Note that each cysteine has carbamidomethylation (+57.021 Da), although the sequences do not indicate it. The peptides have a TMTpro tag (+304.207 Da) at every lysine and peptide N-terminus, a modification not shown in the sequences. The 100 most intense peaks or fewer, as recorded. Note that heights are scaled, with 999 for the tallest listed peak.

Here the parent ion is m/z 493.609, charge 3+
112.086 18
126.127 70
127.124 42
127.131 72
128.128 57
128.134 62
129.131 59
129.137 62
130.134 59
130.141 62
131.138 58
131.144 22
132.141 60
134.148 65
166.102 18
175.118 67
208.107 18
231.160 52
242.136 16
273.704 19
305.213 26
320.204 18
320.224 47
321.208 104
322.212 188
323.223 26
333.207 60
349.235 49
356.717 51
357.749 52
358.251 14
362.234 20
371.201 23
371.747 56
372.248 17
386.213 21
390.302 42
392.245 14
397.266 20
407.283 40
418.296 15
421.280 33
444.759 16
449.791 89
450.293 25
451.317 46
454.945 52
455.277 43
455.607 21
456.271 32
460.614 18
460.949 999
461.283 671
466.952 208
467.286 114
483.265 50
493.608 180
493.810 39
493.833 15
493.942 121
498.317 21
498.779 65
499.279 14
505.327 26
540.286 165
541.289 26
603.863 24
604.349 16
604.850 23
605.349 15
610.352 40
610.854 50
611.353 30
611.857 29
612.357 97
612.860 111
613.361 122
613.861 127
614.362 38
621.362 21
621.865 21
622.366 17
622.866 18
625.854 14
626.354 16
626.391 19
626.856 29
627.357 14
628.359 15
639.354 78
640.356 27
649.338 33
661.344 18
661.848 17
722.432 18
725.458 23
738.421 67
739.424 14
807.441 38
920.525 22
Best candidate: RLS(+79.97)VVGPPNR, 99%
Modified residues: phosphorylation on S3 | Monoisotopic mass: 1477.8091 Da | Intensity explained: 64% | Bonds covered: 7 of 9 | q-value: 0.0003 | Neutral mass: 1477.805 Da
Peak annotations: 112.086: imm(R-NH3) | 126.127: reporter ion | 127.124: reporter ion | 127.131: reporter ion | 128.128: reporter ion | 128.134: reporter ion | 129.131: reporter ion | 129.137: reporter ion | 130.134: reporter ion | 130.141: reporter ion | 131.138: reporter ion | 131.144: reporter ion | 132.141: reporter ion | 134.148: reporter ion | 175.118: y1 | 231.160: b1(2+) | 242.136: y4(2+) | 305.213: whole tag | 322.212: b3-H3PO4(2+) | 371.201: b3(2+) | 371.747: b4-H3PO4(2+) | 372.248: b4-H3PO4(2+) 13C | 386.213: y3 | 421.280: b5-H3PO4(2+) | 449.791: b6-H3PO4(2+) | 450.293: b6-H3PO4(2+) 13C | 460.949: p-H3PO4(3+) | 461.283: p-H3PO4(3+) 13C | 483.265: y4 | 493.608: p(3+) | 493.942: p(3+) 13C | 498.317: b7-H3PO4(2+) | 498.779: b6(2+) | 499.279: b6(2+) 13C | 540.286: y5 | 541.289: y5 13C | 603.863: b9-H3PO4(2+) | 639.354: y6 | 640.356: y6 13C | 738.421: y7 | 739.424: y7 13C | 807.441: y8-H3PO4 | 920.525: y9-H3PO4

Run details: Sample conditions: fraction: 1. Digested with trypsin. Fragmentation mode: HCD.